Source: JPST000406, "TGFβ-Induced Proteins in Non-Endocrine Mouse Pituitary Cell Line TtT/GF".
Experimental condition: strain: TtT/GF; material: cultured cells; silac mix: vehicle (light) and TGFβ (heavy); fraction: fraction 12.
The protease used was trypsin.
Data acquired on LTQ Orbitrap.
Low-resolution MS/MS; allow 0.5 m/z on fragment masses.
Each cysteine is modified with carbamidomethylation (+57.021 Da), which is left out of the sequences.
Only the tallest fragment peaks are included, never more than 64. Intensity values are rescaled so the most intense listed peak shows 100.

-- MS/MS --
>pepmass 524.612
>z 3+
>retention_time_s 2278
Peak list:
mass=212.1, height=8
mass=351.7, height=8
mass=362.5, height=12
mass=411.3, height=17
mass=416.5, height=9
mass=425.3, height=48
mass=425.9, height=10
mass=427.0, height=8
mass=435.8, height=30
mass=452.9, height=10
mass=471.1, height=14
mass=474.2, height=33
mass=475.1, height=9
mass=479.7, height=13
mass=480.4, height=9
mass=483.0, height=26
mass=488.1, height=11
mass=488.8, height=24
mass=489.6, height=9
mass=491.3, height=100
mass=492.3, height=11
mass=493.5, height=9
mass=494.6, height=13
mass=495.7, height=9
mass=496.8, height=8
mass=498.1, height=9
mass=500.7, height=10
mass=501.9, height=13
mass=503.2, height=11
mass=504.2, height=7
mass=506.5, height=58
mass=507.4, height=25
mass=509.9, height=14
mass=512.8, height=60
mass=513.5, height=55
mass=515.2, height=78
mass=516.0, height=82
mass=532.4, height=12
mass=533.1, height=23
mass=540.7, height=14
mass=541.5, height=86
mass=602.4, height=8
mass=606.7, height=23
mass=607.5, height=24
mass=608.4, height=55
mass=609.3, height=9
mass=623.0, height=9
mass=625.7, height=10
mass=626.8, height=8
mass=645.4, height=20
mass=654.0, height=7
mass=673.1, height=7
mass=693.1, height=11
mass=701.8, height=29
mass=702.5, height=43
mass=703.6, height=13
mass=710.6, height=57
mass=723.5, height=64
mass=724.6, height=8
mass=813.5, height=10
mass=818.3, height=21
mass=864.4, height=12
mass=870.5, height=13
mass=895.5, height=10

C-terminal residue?
That is lysine (K).

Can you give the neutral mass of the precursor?
The value is 1570.814 Da, the product of (m/z − 1.00728) and 3.

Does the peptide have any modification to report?
Yes. To report: a heavy SILAC label on K1 and a heavy SILAC label on K14.

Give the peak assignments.
ion	m/z
y(5)	608.4
y(6) +D	723.5
y(7) +F	870.5
y(7)^2	435.8
y(9)^2 +PN	541.5
b(5)	491.3
b(7) +PN	702.5
b(7)^2	351.7
b(8)^2 +F	425.3
b(9)^2 +D	483.0
b(12)^2 +NNN	654.0
b(13)^2 +I	710.6
b(5) isotope	492.3
y(5) isotope	609.3
b(7) isotope	703.6
y(6) isotope	724.6

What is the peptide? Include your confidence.
K[Label:13C(6)]GEGLPNFDNNNIK[Label:13C(6)] (99%)